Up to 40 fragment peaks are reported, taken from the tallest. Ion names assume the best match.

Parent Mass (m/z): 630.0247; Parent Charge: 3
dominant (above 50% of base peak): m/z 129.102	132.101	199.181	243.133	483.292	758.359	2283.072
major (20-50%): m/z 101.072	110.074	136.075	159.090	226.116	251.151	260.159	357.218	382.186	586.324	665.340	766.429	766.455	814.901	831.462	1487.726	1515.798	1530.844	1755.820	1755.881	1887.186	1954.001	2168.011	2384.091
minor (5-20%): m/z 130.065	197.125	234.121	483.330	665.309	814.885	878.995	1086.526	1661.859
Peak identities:
132.101,y_1 +L
260.159,y_3 +GA
357.218,y_4 +P
1661.859,y_14
831.462,y_14++
766.429,b_12++
878.995,b_15++ +PGA
1515.798,y_13-H2O
199.181,a_2
226.116,internal PGA
136.075,immonium Y
159.090,immonium W
Match: LIKIKEWVDKYDPGAL, fairly confident, 90%
Mass error: +0.9 ppm
Explained intensity: 31%
Bonds covered: 4 of 15
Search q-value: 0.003
From protein: Obg-like ATPase 1 (OLA1, Q9NTK5)
Residues: 244-259
Order not fixed by the main ion series: K3-D12, G14-A15

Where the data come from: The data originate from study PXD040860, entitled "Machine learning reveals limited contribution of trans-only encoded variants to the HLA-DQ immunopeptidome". The sample was obtained from Homo sapiens. The sample: run type: fraction series; strain: IHW09004; material: HLA-homozygous B lymphoblastoid cells; medium: RPMI with 15% fetal bovine serum and sodium pyruvate; extract: HLA-DQ-bound peptides (SPVL3 antibody affinity eluate); fraction: RP-HPLC fraction 24. Measurement was carried out with no protease digestion. The instrument was TripleTOF 5600.